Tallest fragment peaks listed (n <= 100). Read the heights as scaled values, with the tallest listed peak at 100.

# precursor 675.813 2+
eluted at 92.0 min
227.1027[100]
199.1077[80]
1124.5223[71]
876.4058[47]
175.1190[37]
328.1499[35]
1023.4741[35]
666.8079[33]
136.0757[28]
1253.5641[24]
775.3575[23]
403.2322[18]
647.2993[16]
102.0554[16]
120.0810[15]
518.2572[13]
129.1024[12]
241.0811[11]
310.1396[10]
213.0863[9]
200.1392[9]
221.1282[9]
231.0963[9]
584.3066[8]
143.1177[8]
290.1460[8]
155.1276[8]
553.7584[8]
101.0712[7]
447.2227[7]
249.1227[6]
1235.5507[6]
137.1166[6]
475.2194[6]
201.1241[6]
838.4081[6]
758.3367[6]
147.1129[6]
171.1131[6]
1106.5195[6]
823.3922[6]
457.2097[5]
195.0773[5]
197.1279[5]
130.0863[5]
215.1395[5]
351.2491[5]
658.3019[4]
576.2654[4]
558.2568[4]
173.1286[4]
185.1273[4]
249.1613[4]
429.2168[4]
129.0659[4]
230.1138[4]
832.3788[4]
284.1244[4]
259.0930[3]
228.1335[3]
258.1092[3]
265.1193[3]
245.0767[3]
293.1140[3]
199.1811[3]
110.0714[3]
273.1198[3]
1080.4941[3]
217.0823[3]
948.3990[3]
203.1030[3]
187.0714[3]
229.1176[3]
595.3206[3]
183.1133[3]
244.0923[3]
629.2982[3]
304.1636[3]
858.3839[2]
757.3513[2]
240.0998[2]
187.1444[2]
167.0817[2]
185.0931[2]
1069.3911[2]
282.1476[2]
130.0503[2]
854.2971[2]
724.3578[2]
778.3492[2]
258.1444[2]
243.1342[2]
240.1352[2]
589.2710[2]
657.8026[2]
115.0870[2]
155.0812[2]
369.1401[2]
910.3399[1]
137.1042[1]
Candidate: PETFTQEDIDR
Conf.: 0.99
Competing matches: -
Mods: none
Intensity explained: 75%
Cleavages seen: 10 of 10
Source protein: Small ribosomal subunit protein uS9m (MRPS9, P82933)
Residues whose order the peaks leave open: none
Assigned peaks:
y1+	175.1190
y2+	290.1460
y3+	403.2322
y4+	518.2572
y5+	647.2993
y6+	775.3575
y7+	876.4058
y8+	1023.4741
y9+	1124.5223
y10+	1253.5641
b2+	227.1027
b3+	328.1499
b4+	475.2194
b5+	576.2654
b8+	948.3990
y2-NH3+	273.1198
y6-H2O+	757.3513
y6-NH3+	758.3367
y9-H2O+	1106.5195
y9-H2O++	553.7584
y10-H2O+	1235.5507
b3-H2O+	310.1396
b4-H2O+	457.2097
b5-H2O+	558.2568
a2+	199.1077
a4+	447.2227
p-H2O++	666.8079
int(DI-CO)	201.1241
int(ET-CO)	203.1030
int(ET-H2O)	213.0863
int(ED-CO)	217.0823
int(TF-CO)	221.1282
int(DI)	229.1176
int(TQ)	230.1138
int(ET)	231.0963
int(QE-H2O)	240.0998
int(ED)	245.0767
int(TF)	249.1227
int(QE)	258.1092
immonium Q	101.0712
immonium E	102.0554
immonium F	120.0810

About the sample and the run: Sample from Homo sapiens. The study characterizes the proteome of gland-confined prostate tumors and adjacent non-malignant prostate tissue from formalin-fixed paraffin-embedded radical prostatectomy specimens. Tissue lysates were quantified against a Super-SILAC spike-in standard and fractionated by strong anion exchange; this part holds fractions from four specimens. Experimental condition: material: prostate tissue (FFPE); method: Super-SILAC spike-in, Q Exactive; extract: whole cell protein extract, FASP, SAX fractionated. Fragmentation method: HCD.